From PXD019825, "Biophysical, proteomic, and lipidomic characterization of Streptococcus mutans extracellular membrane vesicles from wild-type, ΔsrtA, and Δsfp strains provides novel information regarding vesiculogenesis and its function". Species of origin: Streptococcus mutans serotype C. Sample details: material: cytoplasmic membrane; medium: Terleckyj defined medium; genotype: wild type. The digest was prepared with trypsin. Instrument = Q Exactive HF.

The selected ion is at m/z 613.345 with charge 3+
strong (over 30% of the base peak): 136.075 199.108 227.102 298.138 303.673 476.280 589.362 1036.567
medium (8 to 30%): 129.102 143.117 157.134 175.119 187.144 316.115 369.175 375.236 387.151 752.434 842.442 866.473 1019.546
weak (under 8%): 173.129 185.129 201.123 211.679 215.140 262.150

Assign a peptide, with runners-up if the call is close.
{"LTFLNNVGLNYLTLSR": "99%"}

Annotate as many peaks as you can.
136.075 = imm Y | 173.129 = int. LS-28 | 175.119 = y1 | 187.144 = a2 | 201.123 = int. LS | 215.140 = b2 | 262.150 = y2 | 375.236 = y3 | 476.280 = y4 | 589.362 = y5 | 752.434 = y6 | 842.442 = b8-17 | 866.473 = y7 | 1019.546 = y9-17 | 1036.567 = y9

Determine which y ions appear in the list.
y1, y2, y3, y4, y5, y6, y7 and y9.

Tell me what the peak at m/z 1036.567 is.
It is y9 at m/z 1036.567: the last 9 residues (GLNYLTLSR), charge 1+.